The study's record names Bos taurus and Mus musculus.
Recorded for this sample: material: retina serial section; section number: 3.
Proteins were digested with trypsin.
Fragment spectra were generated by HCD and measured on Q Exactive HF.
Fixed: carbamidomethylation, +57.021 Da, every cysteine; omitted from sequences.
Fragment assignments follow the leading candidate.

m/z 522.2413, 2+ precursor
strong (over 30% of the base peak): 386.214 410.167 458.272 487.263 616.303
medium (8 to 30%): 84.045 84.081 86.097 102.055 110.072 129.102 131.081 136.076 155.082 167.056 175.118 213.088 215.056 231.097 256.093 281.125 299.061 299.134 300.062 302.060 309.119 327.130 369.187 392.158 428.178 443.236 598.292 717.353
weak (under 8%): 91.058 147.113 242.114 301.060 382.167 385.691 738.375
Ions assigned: 84.05 is a1, 102.06 is Imm-E, 155.08 is PG internal, 175.12 is y1, 213.09 is TE-H2O internal, 231.10 is TE internal, 256.09 is b3, 299.13 is a4, 309.12 is b4-H2O, 327.13 is b4, 369.19 is y4-NH3, 385.69 is y8-H2O++, 386.21 is y4, 410.17 is b5-H2O, 428.18 is b5, 487.26 is y5, 598.29 is y6-H2O, 616.30 is y6, 717.35 is y7
Putative IDs:
1) [-17.0265]-QGSATETPGGR, firm
Mods: cyclisation to pyroglutamate on the N-terminus; Monoisotopic mass: 1042.4680 Da; Precursor error: +0.1 ppm; Matched intensity: 61%; Cleavages seen: 6 of 10; Protein: LBH domain containing 1 (Lbhd1, A0A087WPA0); Position in protein: 190-200; Observed mass: 1042.468 Da; Stretches of unproven order: Q1-S3, P8-G10